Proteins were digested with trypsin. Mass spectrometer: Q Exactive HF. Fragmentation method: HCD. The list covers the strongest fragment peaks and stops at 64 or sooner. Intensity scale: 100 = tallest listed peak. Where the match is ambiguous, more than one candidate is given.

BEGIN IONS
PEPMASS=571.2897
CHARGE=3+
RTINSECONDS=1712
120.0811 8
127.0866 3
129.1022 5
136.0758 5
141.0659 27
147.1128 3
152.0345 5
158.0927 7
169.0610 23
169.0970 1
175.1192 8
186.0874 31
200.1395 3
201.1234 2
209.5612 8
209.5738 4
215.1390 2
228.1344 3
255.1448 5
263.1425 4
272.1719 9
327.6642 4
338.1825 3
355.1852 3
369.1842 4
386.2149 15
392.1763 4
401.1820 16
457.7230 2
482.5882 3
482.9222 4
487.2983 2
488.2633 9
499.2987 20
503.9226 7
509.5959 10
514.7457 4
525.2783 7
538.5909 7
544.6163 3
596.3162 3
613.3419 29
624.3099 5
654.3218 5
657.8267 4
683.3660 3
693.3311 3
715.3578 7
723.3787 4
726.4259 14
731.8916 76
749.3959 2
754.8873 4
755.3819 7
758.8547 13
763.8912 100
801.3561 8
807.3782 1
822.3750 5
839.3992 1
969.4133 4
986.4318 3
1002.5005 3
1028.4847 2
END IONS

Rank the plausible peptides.
ANPGRVDEM(+15.99)LNINPR
Probability: 99%

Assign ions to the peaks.
158.0927: a2+
169.0610: b2-NH3+
175.1192: y1+
186.0874: b2+
200.1395: internal-LN-CO
228.1344: internal-LN
255.1448: a3+
272.1719: y2+
369.1842: y3-NH3+
386.2149: y3+
499.2987: y4+
509.5959: y13+++
525.2783: internal-PGRVD
596.3162: y5-NH3+
613.3419: y5+
654.3218: internal-PGRVDE
683.3660: y12-CH4SO++
693.3311: b7-NH3+
715.3578: y12++
726.4259: y6+
731.8916: y13-CH4SO++
754.8873: y13-H2O++
755.3819: y13-NH3++
763.8912: y13++
822.3750: b8-NH3+
839.3992: b8+
969.4133: b9-NH3+
986.4318: b9+
1002.5005: y8+